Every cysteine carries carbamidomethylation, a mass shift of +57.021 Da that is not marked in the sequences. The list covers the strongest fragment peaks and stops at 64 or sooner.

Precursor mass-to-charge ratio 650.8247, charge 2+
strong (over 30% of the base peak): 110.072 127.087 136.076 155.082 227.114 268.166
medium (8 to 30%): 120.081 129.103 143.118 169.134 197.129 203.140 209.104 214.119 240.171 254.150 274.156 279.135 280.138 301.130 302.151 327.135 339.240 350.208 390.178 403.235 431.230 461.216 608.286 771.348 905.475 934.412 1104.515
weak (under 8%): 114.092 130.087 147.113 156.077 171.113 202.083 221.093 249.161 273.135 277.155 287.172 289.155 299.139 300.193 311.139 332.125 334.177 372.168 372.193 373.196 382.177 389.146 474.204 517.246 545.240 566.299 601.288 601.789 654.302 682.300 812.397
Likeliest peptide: VPGLYYFAYHA
Probability correct: 99%
Molecular formula: C66H85N13O15
Theoretical neutral mass: 1299.6288 Da
Precursor mass error: +4.6 ppm
Explained intensity: 51%
Bond coverage: 9 of 10
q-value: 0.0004
Neutral mass: 1299.635 Da
Specificity: one end was not made by the enzyme
Ion assignments:
110.072: immonium H
120.081: immonium F
136.076: immonium Y
169.134: a(2)
197.129: b(2)
209.104: y(2)-H2O
227.114: y(2)
254.150: b(3)
268.166: int. PGL
334.177: int. GLY
372.168: y(3)-H2O
382.177: int. YFA
390.178: y(3)
431.230: int. PGLY
461.216: y(4)
474.204: int. YYF
545.240: int. YYFA
601.288: y(10) 2+
601.789: y(10) 2+ 13C
608.286: y(5)
771.348: y(6)
934.412: y(7)
1104.515: y(9)

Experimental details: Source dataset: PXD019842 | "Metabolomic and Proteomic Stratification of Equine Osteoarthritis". Source species: Equus caballus. Experimental condition: material: synovial fluid; extract: ProteoMiner depleted. Digestion enzyme: trypsin. Instrument for these spectra: Q Exactive.